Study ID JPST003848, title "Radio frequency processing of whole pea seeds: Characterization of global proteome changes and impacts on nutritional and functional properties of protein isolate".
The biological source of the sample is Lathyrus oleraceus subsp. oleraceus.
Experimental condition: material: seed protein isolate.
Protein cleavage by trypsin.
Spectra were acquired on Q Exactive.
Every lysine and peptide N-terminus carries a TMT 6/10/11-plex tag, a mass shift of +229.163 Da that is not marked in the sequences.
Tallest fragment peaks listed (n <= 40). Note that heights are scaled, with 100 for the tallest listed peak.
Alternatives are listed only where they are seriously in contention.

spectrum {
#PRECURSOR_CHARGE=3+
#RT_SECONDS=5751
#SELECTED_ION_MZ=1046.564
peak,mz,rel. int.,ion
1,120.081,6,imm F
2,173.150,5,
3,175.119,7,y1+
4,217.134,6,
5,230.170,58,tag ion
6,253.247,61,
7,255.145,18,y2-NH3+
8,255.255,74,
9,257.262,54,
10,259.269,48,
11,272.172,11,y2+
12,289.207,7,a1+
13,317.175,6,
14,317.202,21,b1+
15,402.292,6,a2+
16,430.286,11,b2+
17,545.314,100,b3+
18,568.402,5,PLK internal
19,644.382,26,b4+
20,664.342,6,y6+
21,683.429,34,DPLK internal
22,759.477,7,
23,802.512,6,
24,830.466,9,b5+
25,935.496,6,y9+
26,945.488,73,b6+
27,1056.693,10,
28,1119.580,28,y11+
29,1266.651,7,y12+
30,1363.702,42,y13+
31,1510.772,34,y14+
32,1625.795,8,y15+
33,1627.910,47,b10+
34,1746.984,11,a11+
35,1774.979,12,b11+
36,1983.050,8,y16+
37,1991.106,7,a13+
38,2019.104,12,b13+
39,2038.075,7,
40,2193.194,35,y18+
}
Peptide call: SLDVWDPLKDFPFPSSALSASFPR (confident, 99%)
Modifications: only the fixed ones | Molecular formula: C142[13C]8H223N31[15N]2O40 | Explained intensity: 70% | Protein match: Heat shock protein (KIW84_072960, Q8H1A6) | Residues: 20-43 | Organism: Pisum sativum | Termini: one end was not made by the enzyme | Residues whose order the peaks leave open: P7-L8, P14-S15, S16-L18, S19-F22